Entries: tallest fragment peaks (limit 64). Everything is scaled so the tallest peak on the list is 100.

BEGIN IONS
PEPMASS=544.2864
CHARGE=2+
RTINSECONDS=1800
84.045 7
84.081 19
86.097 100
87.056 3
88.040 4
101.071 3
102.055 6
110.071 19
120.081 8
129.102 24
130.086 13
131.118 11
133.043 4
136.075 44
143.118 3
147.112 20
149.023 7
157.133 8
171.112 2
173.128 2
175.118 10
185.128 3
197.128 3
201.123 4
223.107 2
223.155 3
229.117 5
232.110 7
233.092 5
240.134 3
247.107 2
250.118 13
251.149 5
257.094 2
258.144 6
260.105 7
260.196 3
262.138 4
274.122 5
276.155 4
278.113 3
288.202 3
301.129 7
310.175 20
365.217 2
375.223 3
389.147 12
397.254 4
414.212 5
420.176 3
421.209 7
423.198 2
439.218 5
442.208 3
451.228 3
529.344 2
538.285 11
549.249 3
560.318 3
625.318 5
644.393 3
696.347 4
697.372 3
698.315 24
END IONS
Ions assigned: 147.11 (y1 +K), 260.20 (y2 +I), 397.25 (y3 +H), 560.32 (y4 +Y), 697.37 (y5 +H), 278.11 (b2 +NY), 129.10 (y1-H2O), 130.09 (y1-NH3), 260.11 (b2-H2O), 87.06 (a1), 250.12 (a2), 223.16 (internal LH-CO), 251.15 (internal LH), 301.13 (internal HY), 414.21 (internal YLH), 84.08 (immonium K-NH3), 86.10 (immonium L/I), 110.07 (immonium H), 136.08 (immonium Y)
Top candidate: NYLHYHIK 0.99
Mods: none | Elemental formula: C52H74N14O12 | Theoretical neutral mass: 1086.5611 Da | Error: -2.6 ppm | Matched intensity: 55% | Bond coverage: 6 of 7 | Order not shown by the fragments: N1-Y2

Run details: Material from Schistosoma mansoni was analysed. Recorded for this sample: material: male posterior third (back end); time: adult, 45 days after mouse infection; sex: male. The protease here was trypsin.